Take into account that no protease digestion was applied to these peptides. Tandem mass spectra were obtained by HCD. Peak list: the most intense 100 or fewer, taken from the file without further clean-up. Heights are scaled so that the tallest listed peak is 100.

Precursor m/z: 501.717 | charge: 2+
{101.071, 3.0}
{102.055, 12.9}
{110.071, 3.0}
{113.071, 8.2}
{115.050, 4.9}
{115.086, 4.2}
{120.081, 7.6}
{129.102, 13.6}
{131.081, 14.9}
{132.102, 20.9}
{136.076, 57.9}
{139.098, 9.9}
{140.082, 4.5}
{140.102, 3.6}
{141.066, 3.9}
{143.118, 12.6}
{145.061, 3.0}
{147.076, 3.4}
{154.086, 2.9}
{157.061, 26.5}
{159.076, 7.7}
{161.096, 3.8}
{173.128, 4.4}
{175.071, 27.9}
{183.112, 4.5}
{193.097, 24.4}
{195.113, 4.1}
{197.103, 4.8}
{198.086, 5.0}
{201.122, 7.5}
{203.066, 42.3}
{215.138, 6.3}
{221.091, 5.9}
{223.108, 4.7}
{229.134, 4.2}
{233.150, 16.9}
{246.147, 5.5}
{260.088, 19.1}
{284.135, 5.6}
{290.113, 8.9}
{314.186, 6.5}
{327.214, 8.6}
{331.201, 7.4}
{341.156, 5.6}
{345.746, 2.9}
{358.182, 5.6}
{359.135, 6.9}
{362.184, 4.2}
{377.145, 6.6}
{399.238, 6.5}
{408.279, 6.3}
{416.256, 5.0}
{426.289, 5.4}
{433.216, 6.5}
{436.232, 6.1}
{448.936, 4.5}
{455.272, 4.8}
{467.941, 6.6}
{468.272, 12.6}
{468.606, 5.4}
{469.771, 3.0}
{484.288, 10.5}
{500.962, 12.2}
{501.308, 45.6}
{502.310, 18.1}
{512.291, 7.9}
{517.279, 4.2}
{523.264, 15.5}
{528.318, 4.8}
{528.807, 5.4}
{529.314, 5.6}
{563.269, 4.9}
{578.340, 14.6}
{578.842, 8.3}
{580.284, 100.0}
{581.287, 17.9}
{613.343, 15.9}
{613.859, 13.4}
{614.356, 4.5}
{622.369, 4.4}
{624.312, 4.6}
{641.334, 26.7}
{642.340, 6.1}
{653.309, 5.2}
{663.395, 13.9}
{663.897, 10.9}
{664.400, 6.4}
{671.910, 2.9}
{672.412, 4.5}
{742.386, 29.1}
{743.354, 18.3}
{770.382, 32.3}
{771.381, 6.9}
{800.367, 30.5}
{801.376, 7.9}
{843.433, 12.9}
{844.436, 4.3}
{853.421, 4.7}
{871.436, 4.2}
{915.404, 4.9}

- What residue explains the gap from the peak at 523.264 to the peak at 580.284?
  The interval measures 57.020 and matches glycine (G), residue mass 57.021.

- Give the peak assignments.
  120.081 imm F
136.076 imm Y
175.071 a(2)
203.066 b(2)
223.108 y(2)
260.088 b(3)
358.182 int GSGR
362.184 y(3)-NH3
436.232 y(4)
523.264 y(5)
580.284 y(6)
581.287 y(6) iso1
743.354 y(7)
800.367 y(8)
801.376 y(8) iso1
915.404 y(9)

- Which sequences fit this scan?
  - SDGYGSGRGF, 99%
Further peaks fit a co-eluting peptide: GLRQGEETL, 2+, precursor 501.76. Ions: y(1) 132.102, y(2) 233.150, b(3) 327.214, b(4) 455.272, b(5) 512.291, b(6) 641.334, b(7) 770.382